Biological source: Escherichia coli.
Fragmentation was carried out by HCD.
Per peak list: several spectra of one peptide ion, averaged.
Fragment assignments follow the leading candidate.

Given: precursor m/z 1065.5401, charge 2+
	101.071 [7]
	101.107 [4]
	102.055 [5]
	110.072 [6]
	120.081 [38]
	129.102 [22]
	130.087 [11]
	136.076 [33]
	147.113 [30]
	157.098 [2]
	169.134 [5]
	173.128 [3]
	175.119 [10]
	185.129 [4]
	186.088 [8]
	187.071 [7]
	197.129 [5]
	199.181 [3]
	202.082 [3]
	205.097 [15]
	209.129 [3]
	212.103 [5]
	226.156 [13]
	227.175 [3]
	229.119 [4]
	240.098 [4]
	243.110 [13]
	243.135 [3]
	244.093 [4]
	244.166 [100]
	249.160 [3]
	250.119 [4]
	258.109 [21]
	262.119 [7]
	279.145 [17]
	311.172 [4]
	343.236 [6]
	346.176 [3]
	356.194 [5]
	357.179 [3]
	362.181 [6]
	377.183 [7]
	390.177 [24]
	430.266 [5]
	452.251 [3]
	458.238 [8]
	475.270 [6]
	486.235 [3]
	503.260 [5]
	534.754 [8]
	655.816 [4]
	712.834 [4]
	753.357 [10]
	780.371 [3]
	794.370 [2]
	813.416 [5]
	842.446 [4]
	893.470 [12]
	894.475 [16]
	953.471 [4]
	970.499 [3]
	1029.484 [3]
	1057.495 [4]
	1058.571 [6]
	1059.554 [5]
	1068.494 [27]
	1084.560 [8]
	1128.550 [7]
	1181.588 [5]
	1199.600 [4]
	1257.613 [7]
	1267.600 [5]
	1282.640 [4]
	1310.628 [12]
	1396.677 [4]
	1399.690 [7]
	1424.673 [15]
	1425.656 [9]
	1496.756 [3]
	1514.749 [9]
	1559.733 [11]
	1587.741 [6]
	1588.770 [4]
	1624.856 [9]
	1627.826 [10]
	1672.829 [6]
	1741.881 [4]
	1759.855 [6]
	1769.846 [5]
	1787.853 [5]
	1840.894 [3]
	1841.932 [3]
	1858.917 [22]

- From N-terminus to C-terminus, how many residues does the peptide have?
  19 residues.

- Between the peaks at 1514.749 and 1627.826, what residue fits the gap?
  The gap comes to 113.077. The residue that fits is leucine or isoleucine (L/I), residue mass 113.084.

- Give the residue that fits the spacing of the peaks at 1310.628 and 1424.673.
  The separation is 114.045, consistent with asparagine (N) at residue mass 114.043.

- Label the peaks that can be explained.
  101.071 Q immonium; 101.107 K immonium; 102.055 E immonium; 120.081 F immonium; 129.102 y1-H2O; 130.087 y1-NH3; 136.076 Y immonium; 147.113 y1; 169.134 int. VP-CO; 186.088 int. GQ; 197.129 int. VP; 199.181 int. IL-CO; 205.097 b2; 226.156 y2-H2O; 227.175 int. IL; 229.119 int. DI; 243.110 int. GGQ; 243.135 int. IE; 244.093 int. EN; 244.166 y2; 262.119 b3; 343.236 y3; 356.194 int. GGQI; 357.179 int. IEN; 362.181 a4; 390.177 b4; 430.266 y4; 475.270 a5; 486.235 b5-NH3; 503.260 b5; 753.357 b7; 953.471 b9; 1068.494 b10; 1181.588 b11; 1282.640 a12; 1310.628 b12; 1396.677 a13; 1424.673 b13; 1425.656 b13 isotope; 1514.749 y13; 1559.733 a14; 1587.741 b14; 1588.770 b14 isotope; 1627.826 y14; 1759.855 a16; 1769.846 b16-H2O; 1787.853 b16

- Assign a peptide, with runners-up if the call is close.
  FGGQILDTVDIENYISVPK, carrying a sodium ion in place of a proton (+21.982 Da) at an undetermined site
Confidence: almost certain, 99%

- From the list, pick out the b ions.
  b2, b3, b4, b5, b7, b9, b10, b11, b12, b13, b14 and b16.

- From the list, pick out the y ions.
  y1, y2, y3, y4, y13 and y14.